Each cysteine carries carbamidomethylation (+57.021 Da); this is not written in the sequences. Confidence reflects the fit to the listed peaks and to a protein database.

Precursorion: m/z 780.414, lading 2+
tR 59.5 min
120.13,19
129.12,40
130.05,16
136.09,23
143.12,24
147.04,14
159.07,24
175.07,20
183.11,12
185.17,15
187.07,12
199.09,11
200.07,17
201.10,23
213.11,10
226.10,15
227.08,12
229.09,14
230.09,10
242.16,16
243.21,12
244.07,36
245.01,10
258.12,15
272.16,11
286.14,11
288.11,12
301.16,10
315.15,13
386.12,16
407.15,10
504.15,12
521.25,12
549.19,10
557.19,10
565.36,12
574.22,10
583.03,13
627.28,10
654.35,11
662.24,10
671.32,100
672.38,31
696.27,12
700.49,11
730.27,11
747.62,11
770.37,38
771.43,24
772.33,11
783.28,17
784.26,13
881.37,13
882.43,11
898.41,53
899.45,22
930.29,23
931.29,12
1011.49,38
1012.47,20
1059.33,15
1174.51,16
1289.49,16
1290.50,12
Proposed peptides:
1. AAQDYLQVPQGTIR - 0.99
Modifications: none | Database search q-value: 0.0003 | From protein: Malate synthase (A0A913XKK7) | Protein positions: 227-240 | Taxon: Exaiptasia diaphana | Precursor neutral mass: 1558.813 Da
Ion assignments: 671.32 -> y(6); 898.41 -> y(8); 770.37 -> y(7); 1011.49 -> y(9); 672.38 -> y(6) M+1; 143.12 -> b(2); 136.09 -> imm Y; 899.45 -> y(8) M+1; 1012.47 -> y(9) M+1; 175.07 -> y(1); 1174.51 -> y(10); 1289.49 -> y(11); 386.12 -> b(4); 881.37 -> y(8)-NH3; 521.25 -> a(5); 288.11 -> y(2); 1290.50 -> y(11) M+1; 549.19 -> b(5); 662.24 -> b(6); 557.19 -> y(5)-NH3; 574.22 -> y(5)

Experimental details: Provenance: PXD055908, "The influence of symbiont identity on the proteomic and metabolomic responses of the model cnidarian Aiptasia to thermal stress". Taxonomy: Exaiptasia diaphana. Host fraction separated from symbionts by centrifugation, freeze-dried; proteins from metabolite-extraction pellet by filter-aided prep (SDC, reduction, alkylation, trypsin), C18 desalting; nanoLC C18 gradient, Orbitrap Fusion Lumos DDA top-20 HCD, ion-trap MS2. Recorded for this sample: material: host tissue fraction (symbionts removed). The peptides result from digestion with trypsin. Acquired on Orbitrap Fusion Lumos with HCD. Low-resolution MS/MS; allow 0.5 m/z on fragment masses.